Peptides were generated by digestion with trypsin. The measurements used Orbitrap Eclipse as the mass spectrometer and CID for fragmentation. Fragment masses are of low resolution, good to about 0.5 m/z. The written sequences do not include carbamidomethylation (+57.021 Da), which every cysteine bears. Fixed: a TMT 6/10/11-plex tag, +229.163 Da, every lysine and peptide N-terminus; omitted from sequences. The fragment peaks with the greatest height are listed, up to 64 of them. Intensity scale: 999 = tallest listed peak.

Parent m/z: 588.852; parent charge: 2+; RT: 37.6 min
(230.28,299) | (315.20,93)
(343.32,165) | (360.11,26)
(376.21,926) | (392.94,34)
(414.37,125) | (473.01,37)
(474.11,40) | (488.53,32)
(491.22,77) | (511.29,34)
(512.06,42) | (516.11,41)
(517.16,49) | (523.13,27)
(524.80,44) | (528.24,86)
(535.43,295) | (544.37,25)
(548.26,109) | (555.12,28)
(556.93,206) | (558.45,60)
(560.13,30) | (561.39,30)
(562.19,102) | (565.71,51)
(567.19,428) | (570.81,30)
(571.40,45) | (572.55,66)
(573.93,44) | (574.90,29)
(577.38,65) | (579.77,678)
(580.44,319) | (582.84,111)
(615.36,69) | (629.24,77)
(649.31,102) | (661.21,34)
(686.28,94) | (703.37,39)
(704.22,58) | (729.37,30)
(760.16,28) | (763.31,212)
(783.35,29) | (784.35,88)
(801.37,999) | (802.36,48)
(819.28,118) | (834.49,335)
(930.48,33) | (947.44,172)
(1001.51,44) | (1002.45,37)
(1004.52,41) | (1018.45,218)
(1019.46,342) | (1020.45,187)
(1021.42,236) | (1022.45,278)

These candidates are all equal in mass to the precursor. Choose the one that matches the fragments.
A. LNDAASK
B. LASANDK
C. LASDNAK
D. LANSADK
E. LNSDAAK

The answer is D. Tally of matched b and y ions: 5 for A, 9 for B, 7 for C, 12 for D and 5 for E.

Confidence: confident, 99%
Peak identities: 315.20: a1+, 343.32: b1+, 376.21: y1+, 414.37: b2+, 491.22: y2+, 511.29: b3-NH3+, 528.24: b3+, 544.37: y3-H2O+, 562.19: y3+, 579.77: p-H2O++, 615.36: b4+, 649.31: y4+, 686.28: b5+, 763.31: y5+, 783.35: b6-H2O+, 784.35: b6-NH3+, 801.37: b6+, 802.36: b6+ iso1, 834.49: y6+